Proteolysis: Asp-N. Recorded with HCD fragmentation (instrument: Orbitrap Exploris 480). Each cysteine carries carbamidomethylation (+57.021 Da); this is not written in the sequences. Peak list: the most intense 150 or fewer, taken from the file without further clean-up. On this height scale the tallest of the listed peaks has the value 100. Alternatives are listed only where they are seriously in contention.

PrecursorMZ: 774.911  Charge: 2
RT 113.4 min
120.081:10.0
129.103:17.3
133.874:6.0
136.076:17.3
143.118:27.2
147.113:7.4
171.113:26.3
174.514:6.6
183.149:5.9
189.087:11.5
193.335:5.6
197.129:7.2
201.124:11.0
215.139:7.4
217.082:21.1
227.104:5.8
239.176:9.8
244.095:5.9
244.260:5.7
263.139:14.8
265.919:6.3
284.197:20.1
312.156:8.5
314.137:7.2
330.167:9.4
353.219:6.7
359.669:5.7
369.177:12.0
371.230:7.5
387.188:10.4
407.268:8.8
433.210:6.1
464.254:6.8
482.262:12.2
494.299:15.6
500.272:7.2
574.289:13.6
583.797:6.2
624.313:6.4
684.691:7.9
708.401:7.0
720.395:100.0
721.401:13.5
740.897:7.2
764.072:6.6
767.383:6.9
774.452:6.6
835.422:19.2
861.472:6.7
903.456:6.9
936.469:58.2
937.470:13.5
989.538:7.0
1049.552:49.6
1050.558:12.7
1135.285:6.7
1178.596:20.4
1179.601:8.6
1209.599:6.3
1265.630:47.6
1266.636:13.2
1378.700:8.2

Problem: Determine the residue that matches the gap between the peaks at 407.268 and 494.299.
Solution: The gap comes to 87.031. The residue that fits is serine (S), residue mass 87.032.

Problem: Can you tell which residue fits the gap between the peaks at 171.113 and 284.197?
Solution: gap=113.084; residue=leucine or isoleucine (L/I); residue mass=113.084

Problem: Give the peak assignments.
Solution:
y(1) +K: 147.113
y(3) +FL: 407.268
y(4) +S: 494.299
y(6) +PE: 720.395
y(7) +D: 835.422
y(8) +T: 936.469
y(9) +I: 1049.552
y(10) +E: 1178.596
y(11) +S: 1265.630
b(2) +GL: 171.113
b(3) +L: 284.197
b(4) +S: 371.230
b(5) +E: 500.272
y(1)-H2O: 129.103
y(11)-H2O++: 624.313
b(4)-H2O: 353.219
b(5)-H2O: 482.262
a(2): 143.118
internal SE-CO: 189.087
internal IT-H2O: 197.129
internal LS: 201.124
internal IT: 215.139
internal SE: 217.082
internal PE: 227.104
internal LSE-H2O: 312.156
internal TDP: 314.137
internal LSE: 330.167
internal PESFL: 574.289
F immonium: 120.081
y(6) isotope: 721.401
y(8) isotope: 937.470
y(9) isotope: 1050.558
y(10) isotope: 1179.601
y(11) isotope: 1266.636

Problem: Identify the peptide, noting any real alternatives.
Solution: GLLSEITDPESFLK
Assignment confidence: 99%

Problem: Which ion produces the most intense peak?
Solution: You are looking at y(6) at m/z 720.395, which corresponds to the last 6 residues (PESFLK), charge 1+.

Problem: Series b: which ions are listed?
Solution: b2, b3, b4 and b5.

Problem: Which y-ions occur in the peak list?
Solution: y1, y3, y4, y6, y7, y8, y9, y10 and y11.